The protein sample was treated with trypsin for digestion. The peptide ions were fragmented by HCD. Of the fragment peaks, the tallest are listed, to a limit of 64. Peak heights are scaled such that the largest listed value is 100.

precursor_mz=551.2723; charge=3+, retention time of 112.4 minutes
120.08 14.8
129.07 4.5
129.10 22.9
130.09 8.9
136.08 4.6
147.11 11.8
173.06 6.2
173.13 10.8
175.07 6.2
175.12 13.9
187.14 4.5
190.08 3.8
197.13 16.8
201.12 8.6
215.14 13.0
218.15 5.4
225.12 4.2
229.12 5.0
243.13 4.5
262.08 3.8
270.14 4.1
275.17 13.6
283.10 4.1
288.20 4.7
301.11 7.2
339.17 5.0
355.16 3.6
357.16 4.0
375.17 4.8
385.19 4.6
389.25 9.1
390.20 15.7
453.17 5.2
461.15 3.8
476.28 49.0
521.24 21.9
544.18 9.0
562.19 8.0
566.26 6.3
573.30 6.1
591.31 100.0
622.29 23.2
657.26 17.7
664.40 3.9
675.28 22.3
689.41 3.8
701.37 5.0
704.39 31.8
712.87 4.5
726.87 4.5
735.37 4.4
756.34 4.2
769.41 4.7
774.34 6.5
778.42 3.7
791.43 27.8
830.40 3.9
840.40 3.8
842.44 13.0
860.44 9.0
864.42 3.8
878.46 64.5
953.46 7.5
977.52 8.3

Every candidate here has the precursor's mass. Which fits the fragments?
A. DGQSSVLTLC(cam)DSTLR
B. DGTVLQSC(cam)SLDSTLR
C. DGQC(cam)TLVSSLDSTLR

C fits best. Matching the b and y ions to the spectrum gives 8 for A, 8 for B and 15 for C.

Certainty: 99%
Explained peaks:
173.06	b2
173.13	internal SL-CO
175.07	internal SS
175.12	y1
187.14	internal TL-CO
197.13	internal TL-H2O
201.12	internal SL
215.14	internal TL
229.12	internal LD
262.08	internal C(cam)T
283.10	b3-H2O
288.20	y2
301.11	b3
357.16	internal C(cam)TL-H2O
375.17	internal C(cam)TL
389.25	y3
461.15	b4
476.28	y4
544.18	b5-H2O
562.19	b5
573.30	y5-H2O
591.31	y5
657.26	b6-H2O
675.28	b6
704.39	y6
756.34	b7-H2O
774.34	b7
791.43	y7
878.46	y8
977.52	y9